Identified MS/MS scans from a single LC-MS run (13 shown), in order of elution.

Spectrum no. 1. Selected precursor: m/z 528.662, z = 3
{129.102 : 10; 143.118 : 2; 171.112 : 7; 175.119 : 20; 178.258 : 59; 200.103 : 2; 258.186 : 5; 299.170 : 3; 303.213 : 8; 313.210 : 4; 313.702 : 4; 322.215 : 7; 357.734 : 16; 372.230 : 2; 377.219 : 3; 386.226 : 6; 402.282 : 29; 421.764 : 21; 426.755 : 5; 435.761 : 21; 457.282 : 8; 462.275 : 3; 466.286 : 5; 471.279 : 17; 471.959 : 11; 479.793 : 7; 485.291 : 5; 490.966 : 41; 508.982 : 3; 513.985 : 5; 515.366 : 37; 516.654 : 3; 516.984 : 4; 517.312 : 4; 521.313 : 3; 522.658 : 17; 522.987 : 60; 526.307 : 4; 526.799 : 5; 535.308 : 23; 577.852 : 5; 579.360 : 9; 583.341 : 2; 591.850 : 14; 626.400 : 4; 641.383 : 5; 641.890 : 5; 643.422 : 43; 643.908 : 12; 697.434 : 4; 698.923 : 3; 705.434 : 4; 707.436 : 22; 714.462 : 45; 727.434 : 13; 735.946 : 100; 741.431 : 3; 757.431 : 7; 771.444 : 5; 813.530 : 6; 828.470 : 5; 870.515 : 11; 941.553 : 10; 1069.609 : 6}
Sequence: IGQKRSTVAQLVKR (confident, 99%)
Peak identities:
735.946 y13²⁺
522.987 parent-NH3³⁺
714.462 y6
643.422 y5
490.966 y13³⁺
515.366 y4
402.282 y3
535.308 b10²⁺
707.436 y12²⁺
435.761 b8²⁺
175.119 y1
471.279 b9²⁺
522.658 parent-H2O³⁺
357.734 y6²⁺
591.850 b11²⁺
727.434 y13-NH3²⁺
870.515 b8
471.959 y12³⁺
941.553 b9
579.360 y10²⁺
303.213 y2
171.112 b2
322.215 y5²⁺
1069.609 b10
813.530 y7
386.226 b7²⁺
426.755 b8-H2O²⁺
526.799 b10-NH3²⁺
771.444 b7
258.186 y4²⁺
641.890 b12²⁺+i
641.383 b12²⁺
705.434 b13²⁺
313.702 y5-NH3²⁺
697.434 y6-NH3
526.307 b10-H2O²⁺
626.400 y5-NH3
698.923 y12-NH3²⁺
299.170 b3
377.219 b7-H2O²⁺
462.275 b9-H2O²⁺
200.103 AQ internal
583.341 b11-NH3²⁺
143.118 a2

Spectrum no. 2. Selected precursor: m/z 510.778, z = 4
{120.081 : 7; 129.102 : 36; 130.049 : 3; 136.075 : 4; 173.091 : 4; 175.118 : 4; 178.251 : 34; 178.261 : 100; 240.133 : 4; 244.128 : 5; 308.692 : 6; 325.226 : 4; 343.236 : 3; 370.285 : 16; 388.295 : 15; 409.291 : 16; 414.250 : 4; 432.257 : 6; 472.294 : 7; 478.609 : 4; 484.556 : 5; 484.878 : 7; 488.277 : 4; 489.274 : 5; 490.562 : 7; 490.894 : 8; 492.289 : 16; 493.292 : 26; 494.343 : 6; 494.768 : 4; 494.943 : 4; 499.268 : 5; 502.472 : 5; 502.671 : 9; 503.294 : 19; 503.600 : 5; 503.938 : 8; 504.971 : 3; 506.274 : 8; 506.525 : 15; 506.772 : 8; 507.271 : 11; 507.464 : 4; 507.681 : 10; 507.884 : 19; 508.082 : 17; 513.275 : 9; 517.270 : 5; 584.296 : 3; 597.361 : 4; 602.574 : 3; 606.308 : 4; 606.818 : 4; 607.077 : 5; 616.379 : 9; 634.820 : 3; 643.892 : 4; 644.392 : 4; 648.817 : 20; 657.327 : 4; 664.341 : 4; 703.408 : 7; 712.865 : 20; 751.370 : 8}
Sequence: (-17.03)-QERKRAQSEAEKLAKER (fairly confident, 90%)
Peak identities:
712.865 b12²⁺
648.817 b11²⁺
503.294 y4
506.525 parent-NH3⁴⁺
507.271 b4-H2O
513.275 b13³⁺
616.379 y5
506.772 parent-NH3⁴⁺+i
506.274 parent-H2O⁴⁺
308.692 y5²⁺
432.257 y3
414.250 y3-H2O
175.118 y1
584.296 b10²⁺

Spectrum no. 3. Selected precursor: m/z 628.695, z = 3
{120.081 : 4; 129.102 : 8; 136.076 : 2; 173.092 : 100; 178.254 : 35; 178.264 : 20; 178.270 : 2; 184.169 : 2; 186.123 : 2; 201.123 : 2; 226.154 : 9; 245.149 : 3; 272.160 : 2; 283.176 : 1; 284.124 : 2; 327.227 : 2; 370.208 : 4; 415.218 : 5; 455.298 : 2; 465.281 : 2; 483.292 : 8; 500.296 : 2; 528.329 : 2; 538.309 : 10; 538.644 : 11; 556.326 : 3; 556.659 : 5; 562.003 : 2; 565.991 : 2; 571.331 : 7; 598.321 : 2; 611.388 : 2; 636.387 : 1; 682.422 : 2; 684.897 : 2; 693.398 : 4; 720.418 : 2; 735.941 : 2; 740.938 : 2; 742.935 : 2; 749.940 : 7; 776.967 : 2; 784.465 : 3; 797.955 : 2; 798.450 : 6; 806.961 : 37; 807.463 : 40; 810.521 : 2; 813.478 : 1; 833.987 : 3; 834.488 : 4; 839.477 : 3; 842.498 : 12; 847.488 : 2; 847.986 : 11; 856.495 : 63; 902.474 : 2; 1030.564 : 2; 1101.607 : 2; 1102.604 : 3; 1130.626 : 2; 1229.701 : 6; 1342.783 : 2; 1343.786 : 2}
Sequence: SGPKIKAKKQGFDLNVPG (confident, 99%)
Peak identities:
173.092 y2
856.495 b16²⁺
807.463 b15²⁺+i
806.961 b15²⁺
847.986 b16-NH3²⁺
226.154 PK internal
483.292 b5
749.940 b14²⁺
798.450 b15-NH3²⁺
120.081 F immonium
370.208 b4
693.398 b13²⁺
682.422 b7
272.160 y3
847.488 b16-H2O²⁺
455.298 a5
611.388 b6
810.521 b8
465.281 b5-H2O
740.938 b14-H2O²⁺
797.955 b15-H2O²⁺
283.176 GPK internal
813.478 y15-NH3²⁺

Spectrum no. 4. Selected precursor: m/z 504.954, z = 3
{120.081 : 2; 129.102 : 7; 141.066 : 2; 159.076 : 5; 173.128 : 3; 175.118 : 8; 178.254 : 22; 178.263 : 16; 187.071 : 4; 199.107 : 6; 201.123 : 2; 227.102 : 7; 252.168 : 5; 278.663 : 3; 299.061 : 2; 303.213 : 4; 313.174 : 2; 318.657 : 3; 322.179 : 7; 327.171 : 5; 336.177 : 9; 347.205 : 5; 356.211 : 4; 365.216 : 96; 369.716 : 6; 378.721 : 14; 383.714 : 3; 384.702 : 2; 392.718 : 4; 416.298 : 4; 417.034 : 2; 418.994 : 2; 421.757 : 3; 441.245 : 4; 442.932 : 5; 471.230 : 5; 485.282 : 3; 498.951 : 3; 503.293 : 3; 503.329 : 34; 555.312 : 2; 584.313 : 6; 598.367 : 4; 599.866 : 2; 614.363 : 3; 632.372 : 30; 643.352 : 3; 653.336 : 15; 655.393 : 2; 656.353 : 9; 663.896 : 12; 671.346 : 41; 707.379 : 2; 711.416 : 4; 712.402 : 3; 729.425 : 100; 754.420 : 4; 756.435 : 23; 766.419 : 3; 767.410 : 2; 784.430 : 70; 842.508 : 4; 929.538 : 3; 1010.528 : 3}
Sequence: GEQRISLPESLKR (confident, 99%)
Peak identities:
729.425 y6
365.216 y6²⁺
784.430 b7
671.346 b6
503.329 y4
632.372 y5
756.435 a7
653.336 b6-H2O
663.896 y11²⁺
336.177 b6²⁺
175.118 y1
227.102 PE internal
584.313 b5
199.107 PE-CO internal
471.230 b4
159.076 a2
442.932 y11³⁺
252.168 y4²⁺
327.171 b6-H2O²⁺
356.211 y6-H2O²⁺
842.508 y7
187.071 b2
392.718 b7²⁺
416.298 y3
711.416 y6-H2O
441.245 b8²⁺
303.213 y2
712.402 y6-NH3
614.363 y5-H2O
173.128 IS-CO internal
766.419 b7-H2O
498.951 parent-H2O³⁺
643.352 a6
1010.528 b9
485.282 QRIS internal
421.757 y7²⁺
383.714 b7-H2O²⁺
929.538 y8
201.123 IS internal
599.866 y10²⁺
767.410 b7-NH3
555.312 PESLK internal

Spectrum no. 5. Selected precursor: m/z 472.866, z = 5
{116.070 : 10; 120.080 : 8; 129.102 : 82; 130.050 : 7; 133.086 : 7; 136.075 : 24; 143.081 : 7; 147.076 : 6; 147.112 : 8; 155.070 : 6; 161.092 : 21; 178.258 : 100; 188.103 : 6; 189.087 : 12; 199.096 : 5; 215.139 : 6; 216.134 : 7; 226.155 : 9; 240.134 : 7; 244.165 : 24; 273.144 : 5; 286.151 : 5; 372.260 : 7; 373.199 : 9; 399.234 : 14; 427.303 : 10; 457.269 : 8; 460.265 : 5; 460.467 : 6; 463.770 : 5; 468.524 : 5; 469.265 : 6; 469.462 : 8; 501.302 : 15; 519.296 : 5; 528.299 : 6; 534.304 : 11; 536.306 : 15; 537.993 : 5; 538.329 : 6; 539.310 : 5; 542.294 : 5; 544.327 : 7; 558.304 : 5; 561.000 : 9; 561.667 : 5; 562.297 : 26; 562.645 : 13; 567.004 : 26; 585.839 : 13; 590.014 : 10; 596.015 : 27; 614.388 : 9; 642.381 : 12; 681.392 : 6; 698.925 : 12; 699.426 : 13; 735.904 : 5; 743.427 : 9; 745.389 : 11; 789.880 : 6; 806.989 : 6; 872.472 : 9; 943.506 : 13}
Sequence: ERLYLSKNQLKELPEKM(+15.99)PK (confident, 99%)
Peak identities:
129.102 y1-H2O
562.297 b4
136.075 Y immonium
244.165 y2
399.234 b3
562.645 y14³⁺
745.389 y6
534.304 a4
226.155 y2-H2O
373.199 y6²⁺
469.462 parent-NH3⁵⁺
147.112 y1
469.265 parent-H2O⁵⁺
681.392 y6-CH4SO
286.151 b2
558.304 y9²⁺
735.904 y12²⁺
519.296 y4
539.310 b13³⁺
Another precursor seems to contribute: TSSSKLLVKAEELEKPK, charge 4, m/z 472.53; its peaks: b2 189.087, y3 372.260, y4 501.302, y5 614.388, y6 743.427, y7 872.472, y8 943.506

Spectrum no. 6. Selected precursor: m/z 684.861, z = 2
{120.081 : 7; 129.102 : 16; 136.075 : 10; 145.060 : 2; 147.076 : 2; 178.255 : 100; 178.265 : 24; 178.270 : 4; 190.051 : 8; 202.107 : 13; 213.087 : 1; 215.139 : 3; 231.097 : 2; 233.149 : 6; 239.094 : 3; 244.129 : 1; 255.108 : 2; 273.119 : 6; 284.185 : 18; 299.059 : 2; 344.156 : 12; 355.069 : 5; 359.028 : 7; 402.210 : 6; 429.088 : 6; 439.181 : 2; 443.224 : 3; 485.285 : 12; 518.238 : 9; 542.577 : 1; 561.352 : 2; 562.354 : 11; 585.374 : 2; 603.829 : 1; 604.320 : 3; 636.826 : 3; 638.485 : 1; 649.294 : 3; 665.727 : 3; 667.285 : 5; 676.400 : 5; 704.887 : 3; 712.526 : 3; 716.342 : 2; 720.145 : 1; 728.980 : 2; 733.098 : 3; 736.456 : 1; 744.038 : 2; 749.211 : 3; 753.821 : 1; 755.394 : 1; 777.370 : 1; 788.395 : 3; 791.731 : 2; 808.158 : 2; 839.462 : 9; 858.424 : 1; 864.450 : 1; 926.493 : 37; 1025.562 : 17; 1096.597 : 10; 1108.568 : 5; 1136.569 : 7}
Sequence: GSQAVSYTRSVTL (confident, 99%)
Peak identities:
926.493 y8
1025.562 y9
344.156 b4
136.075 Y immonium
1096.597 y10
839.462 y7
1136.569 b11
233.149 y2
273.119 b3
676.400 y6
1108.568 a11
443.224 b5
215.139 y2-H2O
604.320 y11-NH3²⁺
145.060 b2
255.108 b3-H2O
603.829 y11-H2O²⁺

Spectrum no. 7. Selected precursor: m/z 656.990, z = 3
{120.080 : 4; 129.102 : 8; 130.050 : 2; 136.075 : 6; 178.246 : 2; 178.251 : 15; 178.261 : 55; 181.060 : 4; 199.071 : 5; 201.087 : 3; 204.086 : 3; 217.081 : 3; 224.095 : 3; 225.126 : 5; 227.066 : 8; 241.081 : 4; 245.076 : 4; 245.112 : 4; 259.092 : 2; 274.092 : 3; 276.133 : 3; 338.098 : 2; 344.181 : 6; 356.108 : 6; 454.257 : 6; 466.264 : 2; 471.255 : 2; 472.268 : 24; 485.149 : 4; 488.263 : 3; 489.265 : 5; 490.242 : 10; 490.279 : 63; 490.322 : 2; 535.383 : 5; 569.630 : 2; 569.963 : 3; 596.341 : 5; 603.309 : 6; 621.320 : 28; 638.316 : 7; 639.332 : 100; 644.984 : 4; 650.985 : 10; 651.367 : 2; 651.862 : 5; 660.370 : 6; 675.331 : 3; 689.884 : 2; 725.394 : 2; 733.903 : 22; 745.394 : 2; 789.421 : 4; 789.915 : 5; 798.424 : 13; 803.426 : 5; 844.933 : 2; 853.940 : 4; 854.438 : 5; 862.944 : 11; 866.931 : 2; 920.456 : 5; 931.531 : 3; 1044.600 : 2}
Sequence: EDEEFQFIKKAKEQEA (confident, 99%)
Peak identities:
733.903 y12²⁺
798.424 y13²⁺
862.944 y14²⁺
650.985 parent-H2O³⁺
227.066 b2-H2O
660.370 y11²⁺
356.108 b3-H2O
920.456 y15²⁺
803.426 y7
854.438 y14-NH3²⁺
651.862 y11-NH3²⁺
596.341 y10²⁺
789.915 y13-NH3²⁺
245.076 b2
485.149 b4-H2O
789.421 y13-H2O²⁺
120.080 F immonium
853.940 y14-H2O²⁺
217.081 a2
201.087 y2-H2O
675.331 y6
651.367 y11-H2O²⁺
725.394 y12-NH3²⁺
866.931 b14-H2O²⁺
1044.600 y9
466.264 y8²⁺

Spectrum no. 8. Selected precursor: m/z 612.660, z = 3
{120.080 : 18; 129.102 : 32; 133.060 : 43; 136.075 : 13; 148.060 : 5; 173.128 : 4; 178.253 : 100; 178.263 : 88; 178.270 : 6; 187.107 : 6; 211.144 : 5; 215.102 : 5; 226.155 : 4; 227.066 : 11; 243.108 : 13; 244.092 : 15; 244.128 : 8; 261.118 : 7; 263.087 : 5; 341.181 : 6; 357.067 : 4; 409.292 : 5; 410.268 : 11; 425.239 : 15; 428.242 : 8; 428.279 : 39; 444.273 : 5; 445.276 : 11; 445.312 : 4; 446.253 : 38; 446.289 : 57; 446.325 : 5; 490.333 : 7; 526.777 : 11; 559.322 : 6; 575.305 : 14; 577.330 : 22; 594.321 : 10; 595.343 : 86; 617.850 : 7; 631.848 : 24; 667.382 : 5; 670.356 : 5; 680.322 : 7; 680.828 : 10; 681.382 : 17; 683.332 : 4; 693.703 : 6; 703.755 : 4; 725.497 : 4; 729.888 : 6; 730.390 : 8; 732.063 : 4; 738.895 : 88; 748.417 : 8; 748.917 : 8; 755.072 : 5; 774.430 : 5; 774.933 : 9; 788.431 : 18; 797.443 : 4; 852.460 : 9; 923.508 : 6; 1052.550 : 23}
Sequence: KPVNTFVHEPLVDVQN (confident, 99%)
Peak identities:
738.895 b13²⁺
133.060 y1
631.848 b11²⁺
1052.550 b9
788.431 b14²⁺
120.080 F immonium
681.382 b12²⁺
244.092 y2-NH3
425.239 PLVD internal
575.305 b10²⁺
243.108 y2-H2O
526.777 b9²⁺
852.460 b15²⁺
730.390 b13-H2O²⁺+i
261.118 y2
729.888 b13-H2O²⁺
923.508 b8
670.356 b6-NH3
226.155 b2

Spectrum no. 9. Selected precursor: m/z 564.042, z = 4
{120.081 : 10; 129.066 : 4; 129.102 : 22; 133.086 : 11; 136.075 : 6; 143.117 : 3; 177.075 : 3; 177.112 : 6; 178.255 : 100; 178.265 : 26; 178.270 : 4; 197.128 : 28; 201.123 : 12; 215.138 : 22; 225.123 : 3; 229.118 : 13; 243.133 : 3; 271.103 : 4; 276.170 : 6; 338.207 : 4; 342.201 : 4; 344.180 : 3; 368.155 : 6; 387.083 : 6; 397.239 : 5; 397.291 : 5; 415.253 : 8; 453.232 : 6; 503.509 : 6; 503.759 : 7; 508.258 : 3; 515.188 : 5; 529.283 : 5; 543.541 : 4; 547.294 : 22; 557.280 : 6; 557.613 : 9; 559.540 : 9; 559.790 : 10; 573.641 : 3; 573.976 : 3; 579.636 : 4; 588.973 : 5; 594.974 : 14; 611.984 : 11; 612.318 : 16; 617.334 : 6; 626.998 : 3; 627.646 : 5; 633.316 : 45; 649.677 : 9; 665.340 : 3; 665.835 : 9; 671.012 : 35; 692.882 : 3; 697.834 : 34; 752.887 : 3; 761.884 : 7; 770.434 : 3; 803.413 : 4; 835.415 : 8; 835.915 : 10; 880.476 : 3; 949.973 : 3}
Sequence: EIIDIFKPVRKHFDM(+15.99)PHD (confident, 99%)
Peak identities:
633.316 y15³⁺
671.012 y16³⁺
697.834 y11²⁺
215.138 a2
594.974 y14³⁺
120.081 F immonium
559.790 parent-NH3⁴⁺
835.915 y13²⁺+i
665.835 y11-CH4SO²⁺
559.540 parent-H2O⁴⁺
557.613 y13³⁺+i
835.415 y13²⁺
761.884 y12²⁺
503.759 y16⁴⁺+i
503.509 y16⁴⁺
453.232 b4-H2O
557.280 y13³⁺
368.155 y3
515.188 y4
271.103 y2
338.207 b3-H2O
803.413 y13-CH4SO²⁺
342.201 IID internal
243.133 b2
225.123 b2-H2O
508.258 y12³⁺

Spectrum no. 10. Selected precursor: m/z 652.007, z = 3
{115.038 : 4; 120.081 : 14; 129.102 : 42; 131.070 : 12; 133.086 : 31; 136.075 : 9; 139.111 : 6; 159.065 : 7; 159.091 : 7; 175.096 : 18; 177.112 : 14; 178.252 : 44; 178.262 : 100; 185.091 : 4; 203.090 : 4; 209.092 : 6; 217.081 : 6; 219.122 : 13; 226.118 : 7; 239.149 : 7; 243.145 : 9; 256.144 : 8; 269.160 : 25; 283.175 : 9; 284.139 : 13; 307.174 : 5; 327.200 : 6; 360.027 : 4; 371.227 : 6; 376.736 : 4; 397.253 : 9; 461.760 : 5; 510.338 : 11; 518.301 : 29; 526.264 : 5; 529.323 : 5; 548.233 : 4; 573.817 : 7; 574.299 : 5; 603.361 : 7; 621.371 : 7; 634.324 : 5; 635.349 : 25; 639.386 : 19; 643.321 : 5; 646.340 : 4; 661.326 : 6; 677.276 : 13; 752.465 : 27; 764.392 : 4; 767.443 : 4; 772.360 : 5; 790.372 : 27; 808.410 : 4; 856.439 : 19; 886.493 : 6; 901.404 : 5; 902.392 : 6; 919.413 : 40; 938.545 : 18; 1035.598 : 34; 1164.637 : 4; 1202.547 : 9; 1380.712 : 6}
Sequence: KNPSFSEEPWLEIKHL (confident, 99%)
Peak identities:
919.413 b8
1035.598 y8
518.301 y8²⁺
790.372 b7
752.465 y6
269.160 y2
639.386 y5
856.439 y14²⁺
938.545 y7
120.081 F immonium
677.276 PSFSEE internal
284.139 PW internal
510.338 y4
243.145 b2
1202.547 b10
397.253 y3
256.144 PW-CO internal
226.118 b2-NH3
159.091 W immonium
621.371 y5-H2O
573.817 y9-H2O²⁺
661.326 b6
217.081 SE internal
902.392 b8-NH3
371.227 EIK internal
1380.712 y11
526.264 EPWL internal
643.321 b6-H2O
901.404 b8-H2O
772.360 b7-H2O
574.299 b5
548.233 PSFSE internal
764.392 y12²⁺
185.091 PS internal
1164.637 y9
376.736 y6²⁺
767.443 PWLEIK internal

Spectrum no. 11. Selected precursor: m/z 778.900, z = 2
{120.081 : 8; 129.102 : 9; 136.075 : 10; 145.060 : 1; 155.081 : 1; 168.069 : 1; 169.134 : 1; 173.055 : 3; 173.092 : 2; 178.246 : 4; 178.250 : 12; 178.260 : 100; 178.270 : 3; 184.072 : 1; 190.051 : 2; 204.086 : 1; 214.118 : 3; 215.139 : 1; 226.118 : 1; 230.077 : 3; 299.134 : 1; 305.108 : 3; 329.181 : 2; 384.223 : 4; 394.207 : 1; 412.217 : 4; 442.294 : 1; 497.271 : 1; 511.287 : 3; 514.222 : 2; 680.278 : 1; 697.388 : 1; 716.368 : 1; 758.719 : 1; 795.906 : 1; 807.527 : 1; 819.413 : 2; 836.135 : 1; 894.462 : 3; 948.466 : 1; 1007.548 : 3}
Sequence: SGPGIVSVQSIQVNDG (fairly confident, 90%)
Peak identities:
412.217 b5
384.223 a5
511.287 b6
173.055 y2-H2O
305.108 y3
214.118 a3
894.462 b10-H2O
1007.548 b11-H2O
514.222 y5-H2O
299.134 b4
394.207 b5-H2O
697.388 b8
145.060 b2

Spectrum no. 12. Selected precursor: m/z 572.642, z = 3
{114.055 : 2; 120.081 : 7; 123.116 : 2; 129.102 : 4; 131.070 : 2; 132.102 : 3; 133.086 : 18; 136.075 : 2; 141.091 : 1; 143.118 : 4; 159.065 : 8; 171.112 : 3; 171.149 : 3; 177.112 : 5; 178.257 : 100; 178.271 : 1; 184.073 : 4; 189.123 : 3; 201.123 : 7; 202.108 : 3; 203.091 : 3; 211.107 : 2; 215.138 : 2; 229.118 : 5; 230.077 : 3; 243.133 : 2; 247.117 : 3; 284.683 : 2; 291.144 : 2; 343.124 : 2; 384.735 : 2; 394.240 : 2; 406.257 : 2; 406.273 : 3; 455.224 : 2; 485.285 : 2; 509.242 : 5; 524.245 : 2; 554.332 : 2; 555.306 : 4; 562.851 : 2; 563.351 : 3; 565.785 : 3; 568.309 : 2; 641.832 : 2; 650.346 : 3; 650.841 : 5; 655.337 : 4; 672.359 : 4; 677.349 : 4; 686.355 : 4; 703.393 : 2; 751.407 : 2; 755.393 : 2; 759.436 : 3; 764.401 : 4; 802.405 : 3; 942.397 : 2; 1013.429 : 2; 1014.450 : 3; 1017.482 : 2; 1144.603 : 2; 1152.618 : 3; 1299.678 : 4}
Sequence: EVFDNKFHIIGAVGIG (fairly confident, 90%)
Peak identities:
201.123 a2
120.081 F immonium
650.841 b11²⁺
229.118 b2
509.242 b8²⁺
677.349 b12-H2O²⁺
686.355 b12²⁺
764.401 b14²⁺
565.785 b9²⁺
189.123 y2
171.112 y2-H2O
755.393 b14-H2O²⁺
641.832 b11-H2O²⁺
1017.482 b8
211.107 b2-H2O

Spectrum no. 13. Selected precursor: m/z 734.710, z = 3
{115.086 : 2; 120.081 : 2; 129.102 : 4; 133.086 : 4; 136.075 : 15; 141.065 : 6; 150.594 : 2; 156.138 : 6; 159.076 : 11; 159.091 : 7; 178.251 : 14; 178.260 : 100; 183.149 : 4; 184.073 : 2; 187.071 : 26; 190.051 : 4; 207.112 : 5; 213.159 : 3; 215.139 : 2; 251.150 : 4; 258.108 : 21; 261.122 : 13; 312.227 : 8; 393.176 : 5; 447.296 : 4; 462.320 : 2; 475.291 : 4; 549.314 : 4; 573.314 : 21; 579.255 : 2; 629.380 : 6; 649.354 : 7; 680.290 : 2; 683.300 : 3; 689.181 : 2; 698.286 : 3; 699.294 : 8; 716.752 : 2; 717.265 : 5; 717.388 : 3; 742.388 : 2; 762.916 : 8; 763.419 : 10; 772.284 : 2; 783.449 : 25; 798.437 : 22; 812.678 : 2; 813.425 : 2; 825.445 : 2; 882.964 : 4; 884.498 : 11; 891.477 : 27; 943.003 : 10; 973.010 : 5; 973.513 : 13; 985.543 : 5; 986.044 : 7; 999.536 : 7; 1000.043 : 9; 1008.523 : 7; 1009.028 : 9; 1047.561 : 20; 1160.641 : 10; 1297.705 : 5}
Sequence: GEAYWAGGLHLYTPLPFRPG (confident, 99%)
Peak identities:
891.477 y16²⁺
187.071 b2
783.449 y7
798.437 y15²⁺
258.108 b3
573.314 y5
1047.561 y9
136.075 Y immonium
159.076 a2
884.498 y8
1160.641 y10
763.419 y14²⁺+i
1009.028 y18²⁺+i
762.916 y14²⁺
649.354 y11²⁺
1008.523 y18²⁺
159.091 W immonium
973.010 y17²⁺
1297.705 y11
882.964 y16-NH3²⁺
251.150 LH internal
120.081 F immonium

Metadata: The sample was obtained from Homo sapiens. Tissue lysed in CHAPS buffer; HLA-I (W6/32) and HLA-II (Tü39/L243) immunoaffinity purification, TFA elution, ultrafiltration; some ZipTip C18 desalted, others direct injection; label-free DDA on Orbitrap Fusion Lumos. The sample: material: brain tumor tissue; clinical group: medulloblastoma; extract: HLA class II immunoprecipitation (Tü39 and L243). Sample preparation did not include digestion with a protease. Fragmentation: HCD; instrument: Orbitrap Fusion Lumos.